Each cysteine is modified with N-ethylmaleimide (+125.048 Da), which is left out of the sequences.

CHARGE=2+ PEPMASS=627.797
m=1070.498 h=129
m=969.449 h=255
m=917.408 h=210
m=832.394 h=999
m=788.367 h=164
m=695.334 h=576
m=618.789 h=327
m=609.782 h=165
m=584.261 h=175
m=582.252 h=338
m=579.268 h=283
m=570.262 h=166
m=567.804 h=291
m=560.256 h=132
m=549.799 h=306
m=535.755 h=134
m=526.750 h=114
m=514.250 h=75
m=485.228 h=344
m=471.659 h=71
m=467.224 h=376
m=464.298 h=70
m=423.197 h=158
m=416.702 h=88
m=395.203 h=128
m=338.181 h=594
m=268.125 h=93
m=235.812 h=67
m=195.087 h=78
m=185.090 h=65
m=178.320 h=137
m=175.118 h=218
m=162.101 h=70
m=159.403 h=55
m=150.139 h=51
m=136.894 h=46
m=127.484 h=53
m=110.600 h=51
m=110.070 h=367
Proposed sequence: PSTHHLDEYR (confident)
Theoretical neutral mass: 1253.5789 Da | Backbone bonds with an ion: 9 of 9 | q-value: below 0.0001 | Precursor neutral mass: 1253.579 Da | Order not fixed by the main ion series: none
Fragment ions: y1 175.118; y2 338.181; y3 467.224; y4 582.252; y5 695.334; y6 832.394; y6++ 416.702; y7 969.449; y7++ 485.228; y8 1070.498; y8++ 535.755; y9++ 579.268; b2 185.090; b4 423.197; b5 560.256; b7 788.367; b8 917.408; y8-H2O++ 526.750; y9-H2O++ 570.262; b3-H2O 268.125; a4 395.203; p-H2O++ 618.789; imm H 110.070

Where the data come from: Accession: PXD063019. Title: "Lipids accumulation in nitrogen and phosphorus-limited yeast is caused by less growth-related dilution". Species listed for the study: Yarrowia lipolytica and Rhodotorula toruloides. Recorded for this sample: strain: IFO0880; material: cells; method: label-free data-dependent acquisition, Orbitrap Fusion Lumos. Proteolysis was carried out with trypsin. The technique used to fragment the peptides was HCD.